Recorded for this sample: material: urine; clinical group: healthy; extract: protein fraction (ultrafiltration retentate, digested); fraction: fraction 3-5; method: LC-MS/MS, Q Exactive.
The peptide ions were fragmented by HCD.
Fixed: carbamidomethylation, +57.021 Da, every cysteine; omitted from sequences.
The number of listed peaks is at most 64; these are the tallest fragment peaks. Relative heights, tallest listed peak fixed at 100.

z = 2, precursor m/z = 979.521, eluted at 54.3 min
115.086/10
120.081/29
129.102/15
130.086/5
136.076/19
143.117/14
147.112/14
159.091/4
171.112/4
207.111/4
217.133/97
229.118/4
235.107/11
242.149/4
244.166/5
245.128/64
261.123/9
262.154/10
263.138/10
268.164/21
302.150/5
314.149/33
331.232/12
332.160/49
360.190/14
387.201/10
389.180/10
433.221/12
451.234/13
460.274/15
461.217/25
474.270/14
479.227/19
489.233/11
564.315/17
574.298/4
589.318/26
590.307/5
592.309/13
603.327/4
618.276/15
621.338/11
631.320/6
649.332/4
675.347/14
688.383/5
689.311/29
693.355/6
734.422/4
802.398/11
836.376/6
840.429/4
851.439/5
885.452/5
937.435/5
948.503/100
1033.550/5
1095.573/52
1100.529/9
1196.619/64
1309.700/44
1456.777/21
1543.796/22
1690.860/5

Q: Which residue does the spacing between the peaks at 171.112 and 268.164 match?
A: Gap of 97.052 observed, consistent with residue mass 97.053 for proline (P).

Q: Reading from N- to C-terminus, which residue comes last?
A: Lysine [K].

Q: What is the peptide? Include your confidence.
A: GLPFSFLTFPYVEEAIK
Reliability: confident, 99%

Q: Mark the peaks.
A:
- y8+, 948.503
- internal PF-CO, 217.133
- y10+, 1196.619
- internal PF, 245.128
- y9+, 1095.573
- internal PFS, 332.160
- y11+, 1309.700
- internal PFS-H2O, 314.149
- imm. F, 120.081
- internal PYVEEA, 689.311
- y5+, 589.318
- y13+, 1543.796
- b3+, 268.164
- y12+, 1456.777
- imm. Y, 136.076
- internal PFSF, 479.227
- y4+, 460.274
- internal PYVEE, 618.276
- y1-H2O+, 129.102
- y1+, 147.112
- internal PYV, 360.190
- a2+, 143.117
- internal PFSFL, 592.309
- y3+, 331.232
- a6+, 621.338
- internal FS, 235.107
- internal PYVE, 489.233
- internal YV, 263.138
- internal PY, 261.123
- internal PFSFLT, 693.355
- b6-H2O+, 631.320
- y6+, 688.383
- y7+, 851.439
- y14+, 1690.860
- y10-NH3++, 590.307
- y15-H2O++, 885.452
- y1-NH3+, 130.086
- internal VE, 229.118
- b6+, 649.332
- b2+, 171.112
- internal FS-CO, 207.111